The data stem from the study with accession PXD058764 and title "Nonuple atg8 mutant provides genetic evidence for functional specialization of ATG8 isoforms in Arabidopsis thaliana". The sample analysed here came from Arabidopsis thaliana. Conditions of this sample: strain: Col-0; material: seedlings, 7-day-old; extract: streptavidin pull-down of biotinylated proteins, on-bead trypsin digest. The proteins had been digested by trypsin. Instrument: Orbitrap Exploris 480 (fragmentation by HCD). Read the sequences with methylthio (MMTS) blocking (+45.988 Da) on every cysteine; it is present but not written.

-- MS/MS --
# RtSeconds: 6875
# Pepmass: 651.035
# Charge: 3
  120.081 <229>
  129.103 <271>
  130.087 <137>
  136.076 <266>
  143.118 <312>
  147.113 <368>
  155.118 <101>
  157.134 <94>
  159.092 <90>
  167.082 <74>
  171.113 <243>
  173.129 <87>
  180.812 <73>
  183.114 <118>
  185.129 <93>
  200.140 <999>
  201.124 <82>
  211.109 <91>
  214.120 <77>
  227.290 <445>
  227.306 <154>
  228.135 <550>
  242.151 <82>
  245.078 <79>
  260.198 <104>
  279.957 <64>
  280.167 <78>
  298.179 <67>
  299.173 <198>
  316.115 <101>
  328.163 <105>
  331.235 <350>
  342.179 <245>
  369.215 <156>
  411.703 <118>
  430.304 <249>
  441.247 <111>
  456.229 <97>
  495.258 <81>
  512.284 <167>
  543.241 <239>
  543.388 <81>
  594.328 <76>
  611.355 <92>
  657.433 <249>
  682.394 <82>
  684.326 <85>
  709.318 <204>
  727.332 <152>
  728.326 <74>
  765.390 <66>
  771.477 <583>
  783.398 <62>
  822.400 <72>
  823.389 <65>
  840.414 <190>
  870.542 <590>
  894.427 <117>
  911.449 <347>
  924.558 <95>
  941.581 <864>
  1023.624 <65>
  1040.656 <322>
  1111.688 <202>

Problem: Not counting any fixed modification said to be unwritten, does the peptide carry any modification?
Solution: No, there is none to report.

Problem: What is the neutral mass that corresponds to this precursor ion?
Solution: Taking the proton mass 1.00728 off the m/z and then multiplying by 3 gives 1950.083 Da.

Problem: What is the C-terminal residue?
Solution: K, lysine.

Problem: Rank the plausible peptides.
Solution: NLADEPSLAVAVNNLVALK
Probability: 99%

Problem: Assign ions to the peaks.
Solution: 200.140 is a(2), 941.581 is y(9), 870.542 is y(8), 771.477 is y(7), 228.135 is b(2), 147.113 is y(1), 331.235 is y(3), 911.449 is b(9), 1040.656 is y(10), 143.118 is internal-AV-CO, 129.103 is y(1)-H2O, 430.304 is y(4), 657.433 is y(6), 342.179 is internal-NNL, 171.113 is internal-AV, 543.241 is b(5), 709.318 is b(7)-H2O, 1111.688 is y(11), 299.173 is b(3), 840.414 is b(8), 369.215 is internal-PSLA, 727.332 is b(7), 130.087 is y(1)-NH3, 183.114 is internal-SL-H2O, 894.427 is b(9)-NH3, 441.247 is internal-VNNL, 328.163 is internal-VNN, 260.198 is y(2), 316.115 is internal-ADE, 924.558 is y(9)-NH3, 157.134 is internal-LA-CO, 185.129 is internal-LA, 211.109 is b(2)-NH3, 173.129 is internal-SL-CO, 201.124 is internal-SL, 242.151 is internal-AVA, 543.388 is y(5), 245.078 is internal-DE, 280.167 is internal-PSL-H2O, 214.120 is internal-VN, 822.400 is b(8)-H2O, 298.179 is internal-PSL, 1023.624 is y(10)-NH3, 823.389 is b(8)-NH3

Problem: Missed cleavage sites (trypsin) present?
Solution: No missed cleavages.

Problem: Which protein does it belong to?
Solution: Signal recognition particle subunit SRP72 (At1g67680, Q9FXD4), residues 272 to 290 (not unique: other genes encoding it, 3).